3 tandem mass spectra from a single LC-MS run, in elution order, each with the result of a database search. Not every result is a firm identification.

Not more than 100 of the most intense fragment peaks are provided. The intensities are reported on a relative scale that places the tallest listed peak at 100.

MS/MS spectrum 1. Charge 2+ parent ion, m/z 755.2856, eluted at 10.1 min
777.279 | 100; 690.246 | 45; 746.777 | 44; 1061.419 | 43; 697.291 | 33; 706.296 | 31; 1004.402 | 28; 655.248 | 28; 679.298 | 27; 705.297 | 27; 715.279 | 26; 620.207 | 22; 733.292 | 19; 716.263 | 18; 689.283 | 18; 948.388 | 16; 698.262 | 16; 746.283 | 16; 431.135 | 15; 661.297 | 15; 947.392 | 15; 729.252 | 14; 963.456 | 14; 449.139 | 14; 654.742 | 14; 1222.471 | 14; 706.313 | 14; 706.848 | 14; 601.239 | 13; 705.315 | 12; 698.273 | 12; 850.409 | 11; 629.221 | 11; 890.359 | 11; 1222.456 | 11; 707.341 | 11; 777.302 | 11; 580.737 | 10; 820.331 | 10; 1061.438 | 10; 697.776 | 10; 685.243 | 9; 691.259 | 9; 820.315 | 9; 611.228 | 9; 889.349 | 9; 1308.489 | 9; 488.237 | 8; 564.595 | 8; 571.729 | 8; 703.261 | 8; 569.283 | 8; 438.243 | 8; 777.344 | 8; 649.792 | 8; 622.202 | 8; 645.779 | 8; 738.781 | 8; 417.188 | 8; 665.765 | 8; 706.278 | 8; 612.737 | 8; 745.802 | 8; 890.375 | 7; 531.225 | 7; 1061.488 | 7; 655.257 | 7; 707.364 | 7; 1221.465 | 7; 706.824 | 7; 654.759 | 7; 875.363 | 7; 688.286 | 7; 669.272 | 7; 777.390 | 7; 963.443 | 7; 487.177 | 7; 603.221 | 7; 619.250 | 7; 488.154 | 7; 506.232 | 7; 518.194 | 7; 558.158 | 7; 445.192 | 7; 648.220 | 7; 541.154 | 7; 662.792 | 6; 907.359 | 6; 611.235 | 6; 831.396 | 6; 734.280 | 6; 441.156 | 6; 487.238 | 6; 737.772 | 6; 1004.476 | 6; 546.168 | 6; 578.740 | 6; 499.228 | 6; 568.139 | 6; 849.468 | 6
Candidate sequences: {"NSSC[+57.0215]GGGISSSSS[+79.9663]SR": 0.30, "NSSC[+57.0215]GGGISSSSSS[+79.9663]R": 0.30, "NSSC[+57.0215]GGGISSSS[+79.9663]SSR": 0.25, "NSSC[+57.0215]GGGISSS[+79.9663]SSSR": 0.10}
Assigned peaks (best match): 777.279 -> y7; 690.246 -> y6; 746.777 -> p-NH3(2+); 1061.419 -> y11; 706.296 -> p-H3PO4(2+); 1004.402 -> y10; 679.298 -> y7-H3PO4; 705.297 -> a8; 715.279 -> b8-H2O; 620.207 -> b7; 733.292 -> b8; 716.263 -> b8-NH3; 948.388 -> y9 isotope; 698.262 -> y14(2+); 746.283 -> p-H2O(2+); 431.135 -> b4-H2O; 947.392 -> y9; 449.139 -> b4; 654.742 -> y13(2+); 890.359 -> y8; 820.331 -> b9; 889.349 -> b10-H2O; 1308.489 -> y13; 531.225 -> y11(2+); 1221.465 -> y12; 963.443 -> y11-H3PO4; 603.221 -> y5; 488.154 -> b5-H2O; 907.359 -> b10; 611.235 -> y12(2+); 546.168 -> b6-NH3

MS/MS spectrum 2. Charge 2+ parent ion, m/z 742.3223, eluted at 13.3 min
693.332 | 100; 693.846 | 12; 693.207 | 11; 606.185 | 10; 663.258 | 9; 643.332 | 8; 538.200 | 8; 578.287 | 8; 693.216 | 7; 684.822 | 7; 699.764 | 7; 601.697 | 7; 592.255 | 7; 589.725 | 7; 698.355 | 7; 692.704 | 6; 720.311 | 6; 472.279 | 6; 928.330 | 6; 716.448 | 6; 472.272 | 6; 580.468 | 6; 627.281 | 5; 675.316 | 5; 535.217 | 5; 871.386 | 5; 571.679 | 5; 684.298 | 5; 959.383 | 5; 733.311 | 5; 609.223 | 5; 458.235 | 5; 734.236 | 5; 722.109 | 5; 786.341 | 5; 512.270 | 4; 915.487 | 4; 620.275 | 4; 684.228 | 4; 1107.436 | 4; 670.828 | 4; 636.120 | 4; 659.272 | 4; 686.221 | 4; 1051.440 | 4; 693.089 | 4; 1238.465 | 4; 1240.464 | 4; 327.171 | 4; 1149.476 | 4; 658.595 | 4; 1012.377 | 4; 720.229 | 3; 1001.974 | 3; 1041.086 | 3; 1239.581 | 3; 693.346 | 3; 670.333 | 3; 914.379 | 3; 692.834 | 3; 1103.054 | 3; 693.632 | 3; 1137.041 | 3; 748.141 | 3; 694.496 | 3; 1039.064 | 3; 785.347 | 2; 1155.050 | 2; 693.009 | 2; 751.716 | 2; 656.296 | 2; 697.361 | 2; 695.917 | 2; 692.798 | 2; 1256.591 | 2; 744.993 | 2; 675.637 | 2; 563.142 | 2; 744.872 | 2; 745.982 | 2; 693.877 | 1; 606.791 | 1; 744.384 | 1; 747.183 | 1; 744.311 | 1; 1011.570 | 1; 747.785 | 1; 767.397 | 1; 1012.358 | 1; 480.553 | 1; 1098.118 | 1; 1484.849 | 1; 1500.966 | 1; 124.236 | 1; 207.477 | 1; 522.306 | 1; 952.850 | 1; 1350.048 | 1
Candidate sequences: {"TEAREES[+79.9663]EPEVK": 0.45}
Assigned peaks: 693.332 -> p-H3PO4(2+); 578.287 -> y10-H3PO4(2+); 472.279 -> y4; 627.281 -> y10(2+); 733.311 -> p-H2O(2+); 458.235 -> b4; 620.275 -> b11-H3PO4(2+); 1238.465 -> b10; 670.333 -> y6-H3PO4; 914.379 -> b8-H3PO4; 785.347 -> b7-H3PO4; 1012.358 -> b8

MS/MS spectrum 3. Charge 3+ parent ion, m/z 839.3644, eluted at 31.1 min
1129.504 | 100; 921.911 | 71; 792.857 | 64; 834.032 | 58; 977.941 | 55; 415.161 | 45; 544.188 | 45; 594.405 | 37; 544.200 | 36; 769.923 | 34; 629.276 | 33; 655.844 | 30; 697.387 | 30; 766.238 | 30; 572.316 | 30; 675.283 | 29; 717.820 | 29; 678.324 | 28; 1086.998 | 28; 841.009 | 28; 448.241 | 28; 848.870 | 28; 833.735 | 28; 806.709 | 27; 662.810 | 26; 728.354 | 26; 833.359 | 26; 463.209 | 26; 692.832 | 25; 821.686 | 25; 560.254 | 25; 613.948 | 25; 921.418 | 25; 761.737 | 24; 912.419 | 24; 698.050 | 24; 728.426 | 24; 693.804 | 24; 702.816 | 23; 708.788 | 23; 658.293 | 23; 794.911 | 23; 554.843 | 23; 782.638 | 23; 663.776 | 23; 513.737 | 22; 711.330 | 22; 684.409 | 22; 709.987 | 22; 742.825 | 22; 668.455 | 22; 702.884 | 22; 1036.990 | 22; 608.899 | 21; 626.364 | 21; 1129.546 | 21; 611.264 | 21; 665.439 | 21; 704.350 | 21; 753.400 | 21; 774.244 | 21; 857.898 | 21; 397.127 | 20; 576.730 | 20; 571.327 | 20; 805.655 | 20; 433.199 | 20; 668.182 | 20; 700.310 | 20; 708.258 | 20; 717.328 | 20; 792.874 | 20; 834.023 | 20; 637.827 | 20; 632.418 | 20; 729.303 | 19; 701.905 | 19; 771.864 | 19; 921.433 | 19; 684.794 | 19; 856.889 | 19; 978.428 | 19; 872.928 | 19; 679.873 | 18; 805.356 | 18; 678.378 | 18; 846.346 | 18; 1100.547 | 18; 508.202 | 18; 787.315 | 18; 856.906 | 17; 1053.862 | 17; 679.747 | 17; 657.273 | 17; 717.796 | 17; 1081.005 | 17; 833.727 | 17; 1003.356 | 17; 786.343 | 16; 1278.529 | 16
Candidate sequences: {"EESSELEQPFAQDTS[+79.9663]SVGPDRK": 0.45, "EESSELEQPFAQDTSS[+79.9663]VGPDRK": 0.30, "EESSELEQPFAQDT[+79.9663]SSVGPDRK": 0.15}
Assigned peaks (best match): 1129.504 -> y20(2+); 792.857 -> y14(2+); 977.941 -> y17(2+); 544.188 -> b5-H2O; 572.316 -> y5; 675.283 -> b6; 806.709 -> p-H3PO4(3+); 833.359 -> p-H2O(3+); 463.209 -> y8(2+); 921.418 -> y16(2+); 513.737 -> y9(2+); 1036.990 -> y19-H3PO4(2+); 856.889 -> y15(2+); 657.273 -> b6-H2O

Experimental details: The sample is from Homo sapiens. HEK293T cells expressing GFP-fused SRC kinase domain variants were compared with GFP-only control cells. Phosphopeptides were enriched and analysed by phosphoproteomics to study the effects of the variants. The sample: strain: HEK293T; material: cell lysate; extract: TiO2 phosphopeptide enrichment; genotype: GFP only (control). Proteins were proteolysed with trypsin.